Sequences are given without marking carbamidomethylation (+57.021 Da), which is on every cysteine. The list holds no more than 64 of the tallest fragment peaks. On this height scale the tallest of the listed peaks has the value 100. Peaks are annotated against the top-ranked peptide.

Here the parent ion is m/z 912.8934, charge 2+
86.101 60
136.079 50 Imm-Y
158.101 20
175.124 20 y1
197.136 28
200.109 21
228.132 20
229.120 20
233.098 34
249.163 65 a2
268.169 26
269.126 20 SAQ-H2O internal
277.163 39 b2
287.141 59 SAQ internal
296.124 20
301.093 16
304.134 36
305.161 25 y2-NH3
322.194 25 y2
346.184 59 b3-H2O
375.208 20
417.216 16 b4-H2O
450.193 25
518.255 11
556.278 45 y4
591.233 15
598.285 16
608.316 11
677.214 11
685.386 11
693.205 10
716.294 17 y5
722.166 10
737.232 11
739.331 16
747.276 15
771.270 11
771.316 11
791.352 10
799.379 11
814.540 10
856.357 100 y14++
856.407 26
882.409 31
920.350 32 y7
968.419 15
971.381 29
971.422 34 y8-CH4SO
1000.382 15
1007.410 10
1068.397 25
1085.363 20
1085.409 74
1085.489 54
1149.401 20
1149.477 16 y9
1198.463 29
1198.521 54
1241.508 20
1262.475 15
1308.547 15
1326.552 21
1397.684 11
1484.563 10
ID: IYSAQINDGM[Oxidation]CYAFR 0.99
Calculated monoisotopic mass: 1823.7971 Da
Share of listed intensity explained: 38%
Bonds covered: 8 of 14
Precursor neutral mass: 1823.772 Da

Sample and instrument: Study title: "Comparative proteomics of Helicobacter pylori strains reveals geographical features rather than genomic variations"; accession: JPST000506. Sample conditions: organism: Helicobacter pylori. Protein digestion was performed with trypsin.